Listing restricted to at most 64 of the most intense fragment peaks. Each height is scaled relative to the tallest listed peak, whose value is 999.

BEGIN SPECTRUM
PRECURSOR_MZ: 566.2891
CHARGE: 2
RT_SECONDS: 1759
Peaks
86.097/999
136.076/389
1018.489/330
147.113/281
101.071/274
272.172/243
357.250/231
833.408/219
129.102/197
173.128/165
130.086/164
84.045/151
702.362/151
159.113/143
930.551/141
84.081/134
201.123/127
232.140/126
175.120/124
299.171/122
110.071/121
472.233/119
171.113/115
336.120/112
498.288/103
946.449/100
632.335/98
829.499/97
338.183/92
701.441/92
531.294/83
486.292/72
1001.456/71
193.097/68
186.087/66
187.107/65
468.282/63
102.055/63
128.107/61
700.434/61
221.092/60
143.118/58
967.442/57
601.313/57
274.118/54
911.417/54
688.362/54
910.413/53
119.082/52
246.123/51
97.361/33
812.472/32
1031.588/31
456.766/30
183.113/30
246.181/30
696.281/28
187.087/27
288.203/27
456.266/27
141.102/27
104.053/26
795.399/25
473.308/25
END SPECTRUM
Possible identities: {"IGQMTDEPIK": "99%"}
PTMs: none
Molecular formula: C48H82N12O17S
Mass error: -0.5 ppm
Bond coverage: 8 of 9
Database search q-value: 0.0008
Neutral mass: 1130.564 Da
Specificity: one end was not made by the enzyme
Assigned peaks: imm. E-H2O = 84.045, imm. K-NH3 = 84.081, imm. L/I = 86.097, imm. Q = 101.071, imm. E = 102.055, imm. M = 104.053, y1-H2O = 129.102, y1-NH3 = 130.086, a2 = 143.118, y1 = 147.113, b2 = 171.113, internal GQ = 186.087, b3 = 299.171, y3 = 357.250, y4-H2O = 468.282, y8-H2O++ = 472.233, y4 = 486.292, y5 = 601.313, y6 = 702.362, y7 = 833.408, y9-NH3 = 1001.456, y9 = 1018.489

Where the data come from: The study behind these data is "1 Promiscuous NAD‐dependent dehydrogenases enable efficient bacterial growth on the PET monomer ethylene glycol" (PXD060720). organism=Paracoccus denitrificans SD1. Conditions of this sample: material: cells. Proteins were subjected to digestion with trypsin. Instrument used: Orbitrap Exploris 480. Fragmentation used: HCD.